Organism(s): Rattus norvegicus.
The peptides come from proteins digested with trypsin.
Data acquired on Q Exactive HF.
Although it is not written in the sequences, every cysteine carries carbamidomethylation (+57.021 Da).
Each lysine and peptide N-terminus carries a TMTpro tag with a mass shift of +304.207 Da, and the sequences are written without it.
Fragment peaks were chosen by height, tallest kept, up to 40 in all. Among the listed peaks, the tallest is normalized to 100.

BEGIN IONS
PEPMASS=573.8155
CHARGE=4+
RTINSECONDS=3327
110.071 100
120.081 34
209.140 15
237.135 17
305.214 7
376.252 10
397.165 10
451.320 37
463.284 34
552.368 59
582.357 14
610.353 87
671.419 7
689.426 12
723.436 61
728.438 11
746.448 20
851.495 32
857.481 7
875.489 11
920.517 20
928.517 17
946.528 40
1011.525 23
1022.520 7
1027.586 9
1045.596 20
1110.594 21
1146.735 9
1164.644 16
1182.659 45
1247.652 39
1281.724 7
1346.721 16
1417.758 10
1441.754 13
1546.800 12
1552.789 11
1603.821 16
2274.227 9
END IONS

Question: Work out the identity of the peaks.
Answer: immonium H 110.07; immonium F 120.08; int VH-CO 209.14; int VH 237.14; tag ion 305.21; b1 376.25; int CVH 397.17; y1 451.32; b2 463.28; y2 552.37; a3 582.36; b3 610.35; y3-H2O 671.42; y3 689.43; b4 723.44; y4-H2O 728.44; y4 746.45; b5 851.50; y5-H2O 857.48; y5 875.49; y6-H2O 928.52; y6 946.53; b6 1011.53; y7-H2O 1027.59; y7 1045.60; b7 1110.59; y8-H2O 1164.64; y8 1182.66; b8 1247.65; y9 1281.72; b9 1346.72; b10 1417.76; y10 1441.75; b11 1546.80; y11-NH3 1552.79; b12 1603.82

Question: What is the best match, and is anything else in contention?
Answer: ASFLQCVHVAEGHTK
Assignment confidence: near certain, 99%
Could also be: -

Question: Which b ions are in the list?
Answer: b1, b2, b3, b4, b5, b6, b7, b8, b9, b10, b11 and b12.

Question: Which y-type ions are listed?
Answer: y1, y2, y3, y4, y5, y6, y7, y8, y9 and y10.

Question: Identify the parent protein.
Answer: Kinesin-like protein KIF21A (Kif21a, D3ZCG2), residues 1332 to 1346.

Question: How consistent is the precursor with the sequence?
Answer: The calculated m/z comes out at 573.8158, for an error of -0.6 ppm.